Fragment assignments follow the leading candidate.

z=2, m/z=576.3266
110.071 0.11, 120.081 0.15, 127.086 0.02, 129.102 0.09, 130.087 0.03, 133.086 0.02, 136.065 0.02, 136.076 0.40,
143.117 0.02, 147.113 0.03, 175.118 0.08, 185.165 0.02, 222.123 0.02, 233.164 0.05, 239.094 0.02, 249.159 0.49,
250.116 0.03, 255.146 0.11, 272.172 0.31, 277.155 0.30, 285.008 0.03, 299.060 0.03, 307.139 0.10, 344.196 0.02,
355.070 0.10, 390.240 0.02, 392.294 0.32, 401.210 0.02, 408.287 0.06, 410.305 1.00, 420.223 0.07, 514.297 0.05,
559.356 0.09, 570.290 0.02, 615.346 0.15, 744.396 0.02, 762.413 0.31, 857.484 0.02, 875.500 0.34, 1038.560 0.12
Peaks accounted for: 249.16 (a2), 136.08 (imm(Y)), 875.50 (y7), 762.41 (y6), 272.17 (y2), 277.16 (b2), 120.08 (imm(F)), 615.35 (y5), 1038.56 (y8), 255.15 (y2-17), 175.12 (y1), 514.30 (y4), 401.21 (y3), 744.40 (y6-18), 390.24 (b3), 857.48 (y7-18)
Proposed sequence: IYLFTLEPR (0.99)
Modifications: none
Molecular formula: C56H86N12O14
Calculated monoisotopic mass: 1150.6386 Da
Precursor error: +0.0 ppm
Bond coverage: 8 of 8
Species: Homo sapiens
Order taken from the database: none

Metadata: This sample is of Homo sapiens origin. Recorded for this sample: material: liver tissue; method: LC-MS/MS, Q Exactive HF. The digestion used trypsin. The peptide ions were fragmented by HCD.